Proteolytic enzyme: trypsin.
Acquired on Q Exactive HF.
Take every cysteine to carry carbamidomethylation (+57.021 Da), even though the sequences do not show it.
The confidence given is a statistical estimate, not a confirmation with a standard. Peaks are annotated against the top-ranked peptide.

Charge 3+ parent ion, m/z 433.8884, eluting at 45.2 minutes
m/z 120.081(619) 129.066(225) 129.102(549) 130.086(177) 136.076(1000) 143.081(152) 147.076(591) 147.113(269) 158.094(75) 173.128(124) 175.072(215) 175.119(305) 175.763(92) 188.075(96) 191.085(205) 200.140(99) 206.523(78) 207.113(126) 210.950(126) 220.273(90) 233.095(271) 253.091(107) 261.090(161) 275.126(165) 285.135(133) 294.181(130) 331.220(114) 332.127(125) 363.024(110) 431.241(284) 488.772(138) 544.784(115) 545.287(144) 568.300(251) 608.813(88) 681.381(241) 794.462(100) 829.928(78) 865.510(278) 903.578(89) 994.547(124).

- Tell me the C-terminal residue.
  K, that is, lysine.

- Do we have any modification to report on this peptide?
  No, nothing to report.

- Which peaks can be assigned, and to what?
  147.113 y1
294.181 y2
431.241 y3
568.300 y4
681.381 y5
794.462 y6
865.510 y7
994.547 y8
175.072 b2
129.102 y1-H2O
130.086 y1-NH3
488.772 y8-H2O 2+
147.076 a2
233.095 ME-CO internal
261.090 ME internal
275.126 HH internal
285.135 HF internal
332.127 MEA internal
120.081 F immonium

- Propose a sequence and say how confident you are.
  #1 SSMEALIHHFK | 99%

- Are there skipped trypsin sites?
  Missed cleavages: none.

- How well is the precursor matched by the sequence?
  We calculate m/z 433.8887, so the error is -0.6 ppm.

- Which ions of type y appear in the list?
  y1, y2, y3, y4, y5, y6, y7 and y8.

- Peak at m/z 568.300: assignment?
  m/z 568.300 is identified as y4, representing the last 4 residues (HHFK), charge 1+.